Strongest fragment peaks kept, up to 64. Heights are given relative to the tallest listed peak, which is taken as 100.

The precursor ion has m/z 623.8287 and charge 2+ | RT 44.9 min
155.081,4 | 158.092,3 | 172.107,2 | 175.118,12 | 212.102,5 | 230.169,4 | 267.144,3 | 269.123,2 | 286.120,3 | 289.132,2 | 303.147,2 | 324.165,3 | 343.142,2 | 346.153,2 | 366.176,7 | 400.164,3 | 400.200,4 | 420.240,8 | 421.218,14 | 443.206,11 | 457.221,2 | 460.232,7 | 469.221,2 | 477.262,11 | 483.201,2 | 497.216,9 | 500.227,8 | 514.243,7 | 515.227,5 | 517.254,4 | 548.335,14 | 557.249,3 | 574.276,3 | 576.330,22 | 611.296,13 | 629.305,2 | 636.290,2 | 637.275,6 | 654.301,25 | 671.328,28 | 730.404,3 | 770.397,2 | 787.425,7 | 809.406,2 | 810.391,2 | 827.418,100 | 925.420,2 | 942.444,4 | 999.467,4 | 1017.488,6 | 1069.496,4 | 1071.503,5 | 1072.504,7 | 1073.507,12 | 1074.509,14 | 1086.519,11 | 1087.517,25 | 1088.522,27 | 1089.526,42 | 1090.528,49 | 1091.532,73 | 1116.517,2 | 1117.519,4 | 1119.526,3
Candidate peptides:
  [+304.2071]-DGVPGGPGMR, high, 99%
PTMs: a TMTpro tag on the N-terminus
Molecular formula: C46[13C]7H88N14[15N]2O16S
Theoretical neutral mass: 1245.6460 Da
Precursor error: -2.6 ppm
Backbone bonds with an ion: 7 of 9
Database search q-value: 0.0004
Residues whose order the peaks leave open: P7-M9
Identified fragments:
PG internal 155.081
y1-NH3+ 158.092
y1+ 175.118
PGG internal 212.102
GGPG internal 269.123
PGM internal 286.120
y2-NH3+ 289.132
GPGM internal 343.142
y3-NH3+ 346.153
PGGPG internal 366.176
b1+ 420.240
y4-NH3+ 443.206
y4+ 460.232
b2+ 477.262
PGGPGM internal 497.216
y5-NH3+ 500.227
y5+ 517.254
a3+ 548.335
y6-NH3+ 557.249
y6+ 574.276
b3+ 576.330
y7-NH3+ 654.301
y7+ 671.328
b5+ 730.404
y8+ 770.397
b6+ 787.425
y9-NH3+ 810.391
y9+ 827.418

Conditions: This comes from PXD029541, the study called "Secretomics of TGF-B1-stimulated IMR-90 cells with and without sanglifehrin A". The material is from Homo sapiens. The sample: strain: IMR-90; material: lung fibroblast culture supernatant (secretome); method: TMT multiplexed, Orbitrap Fusion Lumos; extract: tryptic peptides. The peptides come from proteins digested with trypsin.